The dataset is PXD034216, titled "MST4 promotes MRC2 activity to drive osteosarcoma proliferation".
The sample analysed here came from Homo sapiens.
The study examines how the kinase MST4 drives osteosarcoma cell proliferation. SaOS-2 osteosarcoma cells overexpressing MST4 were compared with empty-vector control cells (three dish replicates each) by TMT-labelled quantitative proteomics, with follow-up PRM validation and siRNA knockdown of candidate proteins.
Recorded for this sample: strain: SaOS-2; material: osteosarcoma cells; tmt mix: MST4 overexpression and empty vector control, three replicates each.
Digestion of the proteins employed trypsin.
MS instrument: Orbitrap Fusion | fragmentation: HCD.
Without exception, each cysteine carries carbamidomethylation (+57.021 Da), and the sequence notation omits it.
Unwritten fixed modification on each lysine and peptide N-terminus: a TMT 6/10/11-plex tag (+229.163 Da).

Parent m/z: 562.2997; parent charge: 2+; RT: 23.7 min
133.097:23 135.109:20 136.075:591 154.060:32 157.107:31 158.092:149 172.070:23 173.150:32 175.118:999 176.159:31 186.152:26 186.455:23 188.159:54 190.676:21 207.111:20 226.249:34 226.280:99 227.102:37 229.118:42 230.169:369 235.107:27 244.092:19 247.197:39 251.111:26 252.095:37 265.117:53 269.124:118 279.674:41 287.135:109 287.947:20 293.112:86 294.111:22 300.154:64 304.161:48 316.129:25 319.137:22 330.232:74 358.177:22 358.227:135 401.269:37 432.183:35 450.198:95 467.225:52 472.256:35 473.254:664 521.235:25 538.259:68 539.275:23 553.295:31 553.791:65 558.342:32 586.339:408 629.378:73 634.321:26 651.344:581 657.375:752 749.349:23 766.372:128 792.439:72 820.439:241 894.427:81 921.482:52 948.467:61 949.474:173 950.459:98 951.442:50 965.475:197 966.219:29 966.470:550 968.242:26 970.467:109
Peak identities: imm(Y) (136.075) | y1-18 (157.107) | y1-17 (158.092) | y1 (175.118) | int AY-28 (207.111) | int DL (229.118) | tag ion (230.169) | int AY (235.107) | int YE-28 (265.117) | y2-17 (287.135) | int YE (293.112) | int DLA (300.154) | y2 (304.161) | a1 (330.232) | b1 (358.227) | y3-17 (450.198) | y3 (467.225) | b2 (473.254) | y4-17 (521.235) | y4 (538.259) | p-18(2+) (553.295) | p-17(2+) (553.791) | a3 (558.342) | b3 (586.339) | a4 (629.378) | y5-17 (634.321) | y5 (651.344) | b4 (657.375) | y6-17 (749.349) | y6 (766.372) | a5 (792.439) | b5 (820.439) | a6 (921.482) | b6 (949.474)
ID: QDLAYER
Match confidence: very high, 99%
Mods: only the fixed ones
Monoisotopic mass: 1122.5872 Da
Precursor error: -2.1 ppm
Backbone bonds with an ion: 6 of 6
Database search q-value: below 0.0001
Protein match: Eukaryotic translation initiation factor 3 subunit L (EIF3L, Q9Y262)
Protein positions: 32-38
Organism: Homo sapiens
Neutral mass: 1122.585 Da